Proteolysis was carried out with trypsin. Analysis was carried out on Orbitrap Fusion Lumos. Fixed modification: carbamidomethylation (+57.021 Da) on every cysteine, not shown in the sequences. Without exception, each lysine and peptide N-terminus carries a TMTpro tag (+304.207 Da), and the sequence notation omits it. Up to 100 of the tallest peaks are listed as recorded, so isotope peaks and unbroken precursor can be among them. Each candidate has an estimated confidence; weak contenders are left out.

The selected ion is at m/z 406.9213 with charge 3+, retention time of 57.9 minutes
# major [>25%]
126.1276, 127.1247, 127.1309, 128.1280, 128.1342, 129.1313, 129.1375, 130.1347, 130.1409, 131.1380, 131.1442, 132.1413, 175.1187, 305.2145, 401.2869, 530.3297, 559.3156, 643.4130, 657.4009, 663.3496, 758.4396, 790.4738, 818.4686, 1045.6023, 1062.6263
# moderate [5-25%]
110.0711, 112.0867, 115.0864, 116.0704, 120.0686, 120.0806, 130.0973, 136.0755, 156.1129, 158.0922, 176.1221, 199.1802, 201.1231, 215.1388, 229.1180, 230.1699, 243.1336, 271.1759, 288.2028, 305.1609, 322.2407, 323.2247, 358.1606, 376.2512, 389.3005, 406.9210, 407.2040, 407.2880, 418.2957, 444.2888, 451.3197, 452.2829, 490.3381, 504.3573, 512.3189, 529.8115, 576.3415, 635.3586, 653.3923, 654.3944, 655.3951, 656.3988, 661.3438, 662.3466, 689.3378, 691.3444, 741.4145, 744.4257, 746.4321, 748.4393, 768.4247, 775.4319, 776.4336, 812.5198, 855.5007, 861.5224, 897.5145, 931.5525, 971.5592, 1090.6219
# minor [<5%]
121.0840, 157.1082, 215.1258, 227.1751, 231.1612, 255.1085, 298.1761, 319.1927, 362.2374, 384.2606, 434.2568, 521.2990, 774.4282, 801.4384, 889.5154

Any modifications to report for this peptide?
The answer is no.

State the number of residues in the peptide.
A total of 7 residues.

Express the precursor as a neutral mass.
In daltons, 1217.742, from (m/z − 1.00728) × 3.

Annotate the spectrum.
112.09 = imm(R-NH3), 126.13 = reporter ion, 127.12 = reporter ion, 127.13 = reporter ion, 128.13 = reporter ion, 128.13 = reporter ion, 129.13 = reporter ion, 129.14 = reporter ion, 130.13 = reporter ion, 130.14 = reporter ion, 131.14 = reporter ion, 131.14 = reporter ion, 132.14 = reporter ion, 157.11 = y1-H2O, 158.09 = y1-NH3, 175.12 = y1, 176.12 = y1 M+1, 231.16 = b1²⁺, 271.18 = y2-NH3, 288.20 = y2, 305.21 = intact tag, 358.16 = int(DLE), 384.26 = y3-NH3, 401.29 = y3, 406.92 = precursor³⁺, 512.32 = y4-H2O, 530.33 = y4, 559.32 = b2-NH3, 576.34 = b2, 643.41 = y5, 741.41 = y6-NH3, 758.44 = y6, 790.47 = a4, 801.44 = b4-NH3, 818.47 = b4, 931.55 = b5

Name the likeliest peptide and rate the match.
1. RDLEIIR, 0.99

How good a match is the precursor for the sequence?
The theoretical value, m/z 406.9212, yields a relative error of +0.3 ppm.

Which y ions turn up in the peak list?
y1, y2, y3, y4, y5 and y6.

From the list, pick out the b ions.
b1, b2, b4 and b5.